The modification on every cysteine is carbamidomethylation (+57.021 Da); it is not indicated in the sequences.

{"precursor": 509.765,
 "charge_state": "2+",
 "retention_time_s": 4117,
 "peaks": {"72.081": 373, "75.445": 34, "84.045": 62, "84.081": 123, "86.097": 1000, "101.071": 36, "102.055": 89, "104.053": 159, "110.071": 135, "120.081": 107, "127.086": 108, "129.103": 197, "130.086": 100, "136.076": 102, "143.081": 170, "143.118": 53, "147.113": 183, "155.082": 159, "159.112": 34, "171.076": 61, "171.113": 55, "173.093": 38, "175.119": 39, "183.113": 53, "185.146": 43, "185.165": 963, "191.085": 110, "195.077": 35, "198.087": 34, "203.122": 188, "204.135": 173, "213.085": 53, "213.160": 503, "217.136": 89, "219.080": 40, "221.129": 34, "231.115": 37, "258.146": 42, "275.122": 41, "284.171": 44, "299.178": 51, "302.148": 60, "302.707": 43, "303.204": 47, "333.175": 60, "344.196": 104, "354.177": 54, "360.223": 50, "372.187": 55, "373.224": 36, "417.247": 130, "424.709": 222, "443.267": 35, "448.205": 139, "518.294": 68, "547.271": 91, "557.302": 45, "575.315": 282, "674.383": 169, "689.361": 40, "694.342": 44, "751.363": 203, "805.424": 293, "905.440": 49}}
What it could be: {"LGPGFVN(+0.98)GEK": 0.99}
PTMs: deamidation on N7 | Formula: C46H71N11O15 | Calculated monoisotopic mass: 1017.5131 Da | Explained intensity: 39% | Bond coverage: 8 of 9 | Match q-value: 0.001 | Protein match: Glutamate carboxypeptidase 2 homolog (gcp-2.1, P91406) | Protein positions: 342-351
Peaks accounted for: y1+ (147.113) | y3+ (333.175) | y4+ (448.205) | y5+ (547.271) | y6+ (694.342) | y7+ (751.363) | y8++ (424.709) | y9+ (905.440) | b2+ (171.113) | y1-H2O+ (129.103) | y1-NH3+ (130.086) | y2-H2O+ (258.146) | a2+ (143.118) | PGF internal (302.148) | imm. V (72.081) | imm. E-H2O (84.045) | imm. K-NH3 (84.081) | imm. L/I (86.097) | imm. E (102.055) | imm. F (120.081)

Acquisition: Organisms in this study: Caenorhabditis elegans and Homo sapiens. The digestion used trypsin. Measured on Q Exactive HF (HCD).